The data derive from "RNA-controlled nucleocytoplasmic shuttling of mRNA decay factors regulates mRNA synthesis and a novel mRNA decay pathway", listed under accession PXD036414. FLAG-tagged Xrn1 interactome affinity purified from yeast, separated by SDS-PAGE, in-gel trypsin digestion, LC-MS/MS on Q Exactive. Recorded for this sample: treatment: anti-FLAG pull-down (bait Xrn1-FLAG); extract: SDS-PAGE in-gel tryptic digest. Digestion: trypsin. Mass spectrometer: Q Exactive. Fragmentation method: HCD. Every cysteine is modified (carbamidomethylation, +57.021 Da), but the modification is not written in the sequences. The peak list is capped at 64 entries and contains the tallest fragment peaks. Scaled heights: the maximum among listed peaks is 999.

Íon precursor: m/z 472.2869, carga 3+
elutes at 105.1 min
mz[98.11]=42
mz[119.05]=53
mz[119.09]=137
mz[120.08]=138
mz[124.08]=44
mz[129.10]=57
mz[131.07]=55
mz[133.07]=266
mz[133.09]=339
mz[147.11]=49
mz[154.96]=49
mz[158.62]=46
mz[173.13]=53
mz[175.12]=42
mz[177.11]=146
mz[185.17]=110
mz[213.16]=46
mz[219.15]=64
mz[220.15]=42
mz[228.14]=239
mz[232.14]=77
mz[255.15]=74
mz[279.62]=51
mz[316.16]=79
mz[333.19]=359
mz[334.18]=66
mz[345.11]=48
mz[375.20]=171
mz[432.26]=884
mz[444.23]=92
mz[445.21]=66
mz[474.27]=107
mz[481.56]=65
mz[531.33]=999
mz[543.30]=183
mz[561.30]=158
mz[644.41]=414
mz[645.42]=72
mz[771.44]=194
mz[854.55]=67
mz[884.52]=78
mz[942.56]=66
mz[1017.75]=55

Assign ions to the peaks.
175.12 y1 +R | 232.14 y2 +G | 333.19 y3 +T | 432.26 y4 +V | 531.33 y5 +V | 644.41 y6 +I | 854.55 y8 +PL | 228.14 b2 +VQ | 375.20 b3 +F | 474.27 b4 +V | 561.30 b5 +S | 771.44 b7 +PL | 884.52 b8 +I | 316.16 y3-NH3 | 543.30 b5-H2O | 185.17 internal-IV-CO | 213.16 internal-IV | 120.08 imm(F)

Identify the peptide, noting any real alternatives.
VQFVSPLIVVTGR
Probability: 0.99

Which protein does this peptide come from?
Endonuclease CUE2 (CUE2, P36075), residues 390 to 402.

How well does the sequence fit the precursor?
Calculated m/z 472.2854 implies an error of +3.2 ppm.